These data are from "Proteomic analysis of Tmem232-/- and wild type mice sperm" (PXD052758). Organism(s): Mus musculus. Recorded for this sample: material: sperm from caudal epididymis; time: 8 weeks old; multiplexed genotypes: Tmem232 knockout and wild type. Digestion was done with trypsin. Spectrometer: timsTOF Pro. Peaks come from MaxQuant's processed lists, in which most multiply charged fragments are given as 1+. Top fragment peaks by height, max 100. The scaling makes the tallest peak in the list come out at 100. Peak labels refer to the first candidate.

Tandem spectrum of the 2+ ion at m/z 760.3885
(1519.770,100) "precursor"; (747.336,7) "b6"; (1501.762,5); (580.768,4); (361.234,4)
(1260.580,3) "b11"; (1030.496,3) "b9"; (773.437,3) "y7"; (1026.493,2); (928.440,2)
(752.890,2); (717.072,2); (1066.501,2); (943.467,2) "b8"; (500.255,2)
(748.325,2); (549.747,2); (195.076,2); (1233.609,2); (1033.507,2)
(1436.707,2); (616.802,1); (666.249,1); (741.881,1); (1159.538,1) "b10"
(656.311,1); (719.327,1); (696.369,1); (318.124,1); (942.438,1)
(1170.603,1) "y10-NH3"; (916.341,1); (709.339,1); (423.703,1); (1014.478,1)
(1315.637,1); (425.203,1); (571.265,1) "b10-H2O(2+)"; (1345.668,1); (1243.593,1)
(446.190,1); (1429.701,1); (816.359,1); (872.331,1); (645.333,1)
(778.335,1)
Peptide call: GQFREEPVSETLK
ID confidence: 90%
Lower-ranked matches: none
PTMs: none
Chemical formula: C66H106N18O23
Monoisotopic mass: 1518.7678 Da
Explained intensity: 67%
Cleavages seen: 5 of 12
From protein: Type IV collagen alpha 6 chain (Col4a6, Q9ESQ1)
Residues: 1661-1673
Observed mass: 1518.762 Da
Residues the ladder does not order: G1-E6, P7-V8, L12-K13